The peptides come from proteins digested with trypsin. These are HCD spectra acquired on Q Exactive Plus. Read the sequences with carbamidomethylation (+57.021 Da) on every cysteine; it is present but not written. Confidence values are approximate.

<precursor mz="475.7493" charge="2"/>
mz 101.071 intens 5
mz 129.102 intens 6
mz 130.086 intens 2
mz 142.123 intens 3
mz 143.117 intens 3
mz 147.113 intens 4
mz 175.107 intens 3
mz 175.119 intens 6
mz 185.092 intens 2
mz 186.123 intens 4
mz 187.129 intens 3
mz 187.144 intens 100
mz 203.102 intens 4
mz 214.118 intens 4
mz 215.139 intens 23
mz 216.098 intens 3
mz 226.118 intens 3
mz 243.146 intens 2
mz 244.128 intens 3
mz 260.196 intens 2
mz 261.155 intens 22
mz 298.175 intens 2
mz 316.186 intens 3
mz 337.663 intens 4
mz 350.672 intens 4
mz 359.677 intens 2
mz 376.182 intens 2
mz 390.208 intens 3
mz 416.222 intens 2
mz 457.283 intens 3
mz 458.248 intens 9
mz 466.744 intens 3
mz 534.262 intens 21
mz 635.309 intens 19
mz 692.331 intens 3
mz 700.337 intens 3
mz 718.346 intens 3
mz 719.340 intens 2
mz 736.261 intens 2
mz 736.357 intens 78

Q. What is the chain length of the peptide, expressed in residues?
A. The peptide is 10 residues long.

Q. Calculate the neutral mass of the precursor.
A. 949.484 Da [(m/z − 1.00728) × 2].

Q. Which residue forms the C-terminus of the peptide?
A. R, arginine.

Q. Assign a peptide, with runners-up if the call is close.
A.
1) TITTGSSGAR 0.99

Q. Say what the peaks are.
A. y1 at 175.119; y4 at 390.208; y6 at 534.262; y7 at 635.309; y8 at 736.357; b2 at 215.139; b3 at 316.186; y8-H2O at 718.346; y8-H2O²⁺ at 359.677; y9-H2O²⁺ at 416.222; b3-H2O at 298.175; a2 at 187.144; precursor-H2O²⁺ at 466.744; int. TT-CO at 175.107; int. TT-H2O at 185.092; int. TT at 203.102; int. SGA at 216.098

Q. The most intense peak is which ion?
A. m/z 187.144 is identified as a2, representing the first 2 residues (TI), charge 1+, minus CO.

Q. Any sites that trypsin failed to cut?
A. No.

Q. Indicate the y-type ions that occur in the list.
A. y1, y4, y6, y7 and y8.

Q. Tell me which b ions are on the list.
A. b2 and b3.